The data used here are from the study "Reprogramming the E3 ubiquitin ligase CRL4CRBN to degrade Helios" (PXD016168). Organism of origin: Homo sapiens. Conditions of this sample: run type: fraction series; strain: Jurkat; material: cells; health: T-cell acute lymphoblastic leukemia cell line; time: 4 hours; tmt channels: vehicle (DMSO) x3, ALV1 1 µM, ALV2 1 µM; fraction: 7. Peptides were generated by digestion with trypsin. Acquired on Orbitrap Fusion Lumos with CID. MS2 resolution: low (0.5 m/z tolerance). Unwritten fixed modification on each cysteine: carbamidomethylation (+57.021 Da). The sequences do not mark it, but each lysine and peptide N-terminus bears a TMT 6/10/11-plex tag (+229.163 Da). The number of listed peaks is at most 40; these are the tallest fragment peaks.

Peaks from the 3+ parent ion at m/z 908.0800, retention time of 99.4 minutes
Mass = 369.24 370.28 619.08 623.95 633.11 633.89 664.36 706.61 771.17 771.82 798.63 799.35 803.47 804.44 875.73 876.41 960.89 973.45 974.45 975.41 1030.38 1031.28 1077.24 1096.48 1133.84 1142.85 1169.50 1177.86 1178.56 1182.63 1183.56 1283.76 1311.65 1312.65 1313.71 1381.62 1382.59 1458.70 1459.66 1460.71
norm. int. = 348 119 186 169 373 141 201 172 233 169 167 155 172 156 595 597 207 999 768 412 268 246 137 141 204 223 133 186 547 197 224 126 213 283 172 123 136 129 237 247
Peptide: GGCCPPDGPHFESYEYSLAPPR - high
Molecular formula: C117[13C]4H173N30[15N]O37S2
Calculated monoisotopic mass: 2721.2155 Da
Mass error: +1.0 ppm
Matched intensity: 51%
Bond coverage: 8 of 21
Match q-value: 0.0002
Taxon: Homo sapiens
Precursor neutral mass: 2721.218 Da
Order taken from the database: G1-C4, P5-D7, G8-P9, S13-E15, Y16-A19, P20-R22
What each peak is: 369.24 [y3], 370.28 [y3 M+1], 633.11 [b10++], 664.36 [b4], 706.61 [b11++], 771.17 [b12++], 798.63 [y13++], 803.47 [y7], 875.73 [y15++], 960.89 [b15++], 973.45 [b7], 974.45 [b7 M+1], 1030.38 [b8 or y18++], 1177.86 [b19++], 1182.63 [y10], 1311.65 [y11], 1458.70 [y12]